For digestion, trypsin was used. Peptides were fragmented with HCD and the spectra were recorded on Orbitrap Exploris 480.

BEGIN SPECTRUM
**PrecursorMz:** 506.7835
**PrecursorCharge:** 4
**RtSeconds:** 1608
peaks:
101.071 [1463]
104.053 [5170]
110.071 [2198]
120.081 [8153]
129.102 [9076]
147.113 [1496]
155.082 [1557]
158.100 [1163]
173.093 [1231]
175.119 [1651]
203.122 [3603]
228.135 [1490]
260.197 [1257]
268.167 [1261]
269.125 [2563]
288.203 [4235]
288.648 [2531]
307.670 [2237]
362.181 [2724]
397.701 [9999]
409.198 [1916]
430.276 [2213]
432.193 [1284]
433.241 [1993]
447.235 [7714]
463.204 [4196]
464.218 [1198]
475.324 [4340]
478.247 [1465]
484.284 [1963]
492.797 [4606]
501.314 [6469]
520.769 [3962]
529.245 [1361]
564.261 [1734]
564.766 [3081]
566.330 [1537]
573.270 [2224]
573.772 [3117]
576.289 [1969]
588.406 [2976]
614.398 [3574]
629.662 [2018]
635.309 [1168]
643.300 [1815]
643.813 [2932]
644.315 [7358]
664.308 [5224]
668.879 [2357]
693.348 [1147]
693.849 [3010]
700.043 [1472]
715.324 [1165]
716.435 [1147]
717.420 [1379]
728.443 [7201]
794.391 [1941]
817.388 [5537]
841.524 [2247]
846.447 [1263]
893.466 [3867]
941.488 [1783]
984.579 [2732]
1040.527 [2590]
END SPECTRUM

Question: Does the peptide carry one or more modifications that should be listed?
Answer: None to report.

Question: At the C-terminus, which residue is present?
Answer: Lysine (K).

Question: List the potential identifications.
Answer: HTSHLFAVFPGNQISKLK, confident, 99%

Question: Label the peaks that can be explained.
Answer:
101.071  imm Q
110.071  imm H
120.081  imm F
129.102  y1-H2O
147.113  y1
260.197  y2
269.125  internal PGN
288.648  b5^2+
362.181  b6^2+
397.701  b7^2+
447.235  b8^2+
463.204  b4
475.324  y4
484.284  y9-NH3^2+
492.797  y9^2+
520.769  b9^2+
566.330  y10^2+
576.289  b5
588.406  y5
794.391  b7
893.466  b8
984.579  y9
1040.527  b9
Likely co-fragmented peptide: ATINLALAAR, charge 2, m/z 507.31; its peaks: b2 173.093, y1 175.119, y4 430.276, y5 501.314, y6 614.398, y7 728.443, y8 841.524